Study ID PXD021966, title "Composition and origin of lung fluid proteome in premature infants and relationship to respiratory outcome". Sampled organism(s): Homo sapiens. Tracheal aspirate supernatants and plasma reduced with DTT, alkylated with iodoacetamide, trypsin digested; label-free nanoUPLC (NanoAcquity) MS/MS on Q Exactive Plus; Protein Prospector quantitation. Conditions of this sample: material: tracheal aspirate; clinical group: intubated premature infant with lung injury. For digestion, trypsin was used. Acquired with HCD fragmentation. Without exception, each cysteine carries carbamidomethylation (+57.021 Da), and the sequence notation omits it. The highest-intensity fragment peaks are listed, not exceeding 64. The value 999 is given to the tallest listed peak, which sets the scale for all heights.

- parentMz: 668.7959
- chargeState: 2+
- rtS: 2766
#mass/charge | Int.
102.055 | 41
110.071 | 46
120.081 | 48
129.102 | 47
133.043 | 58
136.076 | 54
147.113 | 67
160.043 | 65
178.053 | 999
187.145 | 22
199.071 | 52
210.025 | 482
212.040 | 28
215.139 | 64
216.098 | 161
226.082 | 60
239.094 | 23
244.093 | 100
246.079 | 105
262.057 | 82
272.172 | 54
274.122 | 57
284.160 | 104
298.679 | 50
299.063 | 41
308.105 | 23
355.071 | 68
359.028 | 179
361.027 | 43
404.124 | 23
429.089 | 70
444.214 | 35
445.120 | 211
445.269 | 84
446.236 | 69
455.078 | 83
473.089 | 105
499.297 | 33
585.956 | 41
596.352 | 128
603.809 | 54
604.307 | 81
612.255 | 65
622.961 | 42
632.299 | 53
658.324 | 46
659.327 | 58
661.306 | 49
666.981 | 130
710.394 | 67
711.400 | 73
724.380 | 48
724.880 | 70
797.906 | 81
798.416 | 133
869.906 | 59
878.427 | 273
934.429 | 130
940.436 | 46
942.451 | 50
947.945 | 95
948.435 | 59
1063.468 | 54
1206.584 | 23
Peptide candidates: no confident match
Observed mass: 1335.577 Da